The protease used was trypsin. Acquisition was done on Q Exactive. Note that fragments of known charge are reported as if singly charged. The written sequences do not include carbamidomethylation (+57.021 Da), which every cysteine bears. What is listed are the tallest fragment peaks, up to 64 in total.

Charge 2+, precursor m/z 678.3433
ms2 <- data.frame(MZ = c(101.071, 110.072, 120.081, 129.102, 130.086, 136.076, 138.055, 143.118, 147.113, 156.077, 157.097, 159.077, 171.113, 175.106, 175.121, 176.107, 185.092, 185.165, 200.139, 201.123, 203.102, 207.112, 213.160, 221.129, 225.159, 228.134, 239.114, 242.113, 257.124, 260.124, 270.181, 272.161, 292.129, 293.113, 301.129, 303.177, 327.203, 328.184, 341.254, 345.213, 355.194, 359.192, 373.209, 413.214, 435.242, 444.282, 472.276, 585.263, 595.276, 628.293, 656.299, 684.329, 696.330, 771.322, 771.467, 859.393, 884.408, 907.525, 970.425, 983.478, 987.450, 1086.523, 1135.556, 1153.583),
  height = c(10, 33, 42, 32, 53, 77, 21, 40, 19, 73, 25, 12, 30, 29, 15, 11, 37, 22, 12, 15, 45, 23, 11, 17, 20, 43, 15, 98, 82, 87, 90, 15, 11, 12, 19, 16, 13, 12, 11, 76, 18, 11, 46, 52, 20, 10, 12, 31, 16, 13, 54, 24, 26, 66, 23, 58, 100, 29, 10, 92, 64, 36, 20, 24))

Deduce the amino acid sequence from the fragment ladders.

Precursor at m/z 678.3433 and 2+, hence neutral mass 1354.672 Da.

Start at 19.018 (water plus a proton) and follow the y series from the C-terminus:
y1 175.121: +156.103 = R
y2 303.177: +128.056 = Q
y4 595.276: +292.099 = a gap, perhaps E + Y
y5 696.330: +101.054 = T
y6 859.393: +163.063 = Y
y7 987.450: +128.057 = Q
y8 1086.523: +99.073 = V
Subtracting the last y ion from MH+: 269.16 = a stretch of undetermined residues

The b ions, taken from the N-terminus, build up from a proton (1.007):
b 157.097: +156.090 = a gap, perhaps R, or G + V
b 270.181: +113.084 = L/I

Putting the steps together: (156.090 Da)LVQYT(292.099 Da)QR. This is not a full sequence. L = Leu or Ile.

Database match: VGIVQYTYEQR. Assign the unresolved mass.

The gap of 156.090 is VG, calculated 156.090.
The gap of 292.099 is YE, calculated 292.106.
Peptide mass: 1354.688 Da (calculated).

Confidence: 0.90
Peak assignments: {"270.181": "b3", "136.076": "Y immonium", "987.450": "y7", "859.393": "y6", "1086.523": "y8", "129.102": "a2", "696.330": "y5", "157.097": "b2", "303.177": "y2", "595.276": "y4", "175.121": "y1", "970.425": "y7-NH3", "101.071": "Q immonium"}